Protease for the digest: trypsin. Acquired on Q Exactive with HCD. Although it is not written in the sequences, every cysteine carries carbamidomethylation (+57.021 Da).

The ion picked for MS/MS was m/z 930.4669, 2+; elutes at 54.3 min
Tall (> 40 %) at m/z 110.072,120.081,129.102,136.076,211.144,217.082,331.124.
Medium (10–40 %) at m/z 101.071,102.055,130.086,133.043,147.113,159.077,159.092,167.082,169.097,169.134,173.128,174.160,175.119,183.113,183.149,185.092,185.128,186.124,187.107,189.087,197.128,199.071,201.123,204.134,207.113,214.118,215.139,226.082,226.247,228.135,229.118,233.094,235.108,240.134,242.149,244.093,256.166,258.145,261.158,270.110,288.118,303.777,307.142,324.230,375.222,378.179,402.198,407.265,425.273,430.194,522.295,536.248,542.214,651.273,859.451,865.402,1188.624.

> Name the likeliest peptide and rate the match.
SENVELPLLTLDSAACK, probability 90%

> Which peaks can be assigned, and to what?
129.102 = y1-H2O | 217.082 = b2 | 331.124 = b3 | 1188.624 = y11 | 147.113 = y1 | 536.248 = y5 | 189.087 = a2 | 130.086 = y1-NH3 | 102.055 = immonium E | 430.194 = b4 | 307.142 = y2 | 378.179 = y3 | 199.071 = b2-H2O | 402.198 = a4 | 865.402 = y8 | 133.043 = immonium C(cam) | 651.273 = y6 | 425.273 = internal PLLT | 542.214 = b5-NH3

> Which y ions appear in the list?
y1, y2, y3, y5, y6, y8 and y11.

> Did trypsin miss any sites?
No missed cleavages.

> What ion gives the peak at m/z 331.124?
The ion observed at m/z 331.124 is b3. It represents the first 3 residues (SEN), charge 1+.

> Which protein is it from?
RE56164p (Npc2g, Q8IGP0), residues 98 to 114.